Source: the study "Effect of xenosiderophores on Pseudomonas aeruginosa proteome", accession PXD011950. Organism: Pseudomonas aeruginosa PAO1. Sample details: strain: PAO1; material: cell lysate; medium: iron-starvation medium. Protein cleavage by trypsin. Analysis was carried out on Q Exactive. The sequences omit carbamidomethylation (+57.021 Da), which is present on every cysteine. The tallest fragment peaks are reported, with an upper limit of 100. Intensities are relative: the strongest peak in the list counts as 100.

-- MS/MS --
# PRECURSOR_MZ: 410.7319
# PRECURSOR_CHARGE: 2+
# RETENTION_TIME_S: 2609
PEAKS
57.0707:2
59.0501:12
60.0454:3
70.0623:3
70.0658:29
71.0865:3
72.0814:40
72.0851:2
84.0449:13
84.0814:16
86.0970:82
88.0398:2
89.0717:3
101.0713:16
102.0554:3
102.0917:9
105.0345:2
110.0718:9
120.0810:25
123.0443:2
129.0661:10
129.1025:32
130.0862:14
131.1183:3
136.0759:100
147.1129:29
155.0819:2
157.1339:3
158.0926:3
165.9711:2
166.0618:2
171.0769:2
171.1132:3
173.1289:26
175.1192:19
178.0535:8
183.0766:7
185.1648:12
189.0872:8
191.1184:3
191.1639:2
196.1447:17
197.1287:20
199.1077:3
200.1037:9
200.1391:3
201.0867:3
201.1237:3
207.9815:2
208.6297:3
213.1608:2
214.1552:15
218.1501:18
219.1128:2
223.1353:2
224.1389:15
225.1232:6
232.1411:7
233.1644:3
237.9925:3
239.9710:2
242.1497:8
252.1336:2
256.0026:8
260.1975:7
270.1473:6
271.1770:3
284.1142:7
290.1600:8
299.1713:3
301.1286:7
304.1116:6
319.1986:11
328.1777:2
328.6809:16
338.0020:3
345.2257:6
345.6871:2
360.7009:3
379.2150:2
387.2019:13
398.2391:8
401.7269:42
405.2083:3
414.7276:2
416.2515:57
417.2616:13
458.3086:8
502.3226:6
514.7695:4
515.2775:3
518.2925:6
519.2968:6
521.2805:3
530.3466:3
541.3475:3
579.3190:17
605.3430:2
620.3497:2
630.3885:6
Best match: QLYPTAK (0.99)
Modifications: none
Theoretical neutral mass: 819.4491 Da
Error: +0.2 ppm
Explained intensity: 56%
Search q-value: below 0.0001
From protein: Threonine--tRNA ligase (thrS, Q9I099)
Precursor neutral mass: 819.449 Da
Fragment matches:
m/z 70.0658: Imm-P
m/z 84.0449: Imm-Q-NH3
m/z 84.0814: Imm-K-NH3
m/z 86.0970: Imm-L/I
m/z 101.0713: a_1
m/z 129.1025: y_1-H2O
m/z 130.0862: y_1-NH3
m/z 136.0759: Imm-Y
m/z 147.1129: y_1
m/z 171.1132: PT-CO internal
m/z 199.1077: PT internal
m/z 200.1391: y_2-H2O
m/z 201.1237: y_2-NH3
m/z 208.6297: y_4 2+
m/z 214.1552: a_2
m/z 218.1501: y_2
m/z 224.1389: b_2-H2O
m/z 225.1232: b_2-NH3
m/z 242.1497: b_2
m/z 252.1336: PTA-H2O internal
m/z 270.1473: PTA internal
m/z 290.1600: y_5 2+
m/z 319.1986: y_3
m/z 387.2019: b_3-H2O
m/z 398.2391: y_4-H2O
m/z 401.7269: precursor-H2O 2+
m/z 405.2083: b_3
m/z 416.2515: y_4
m/z 579.3190: y_5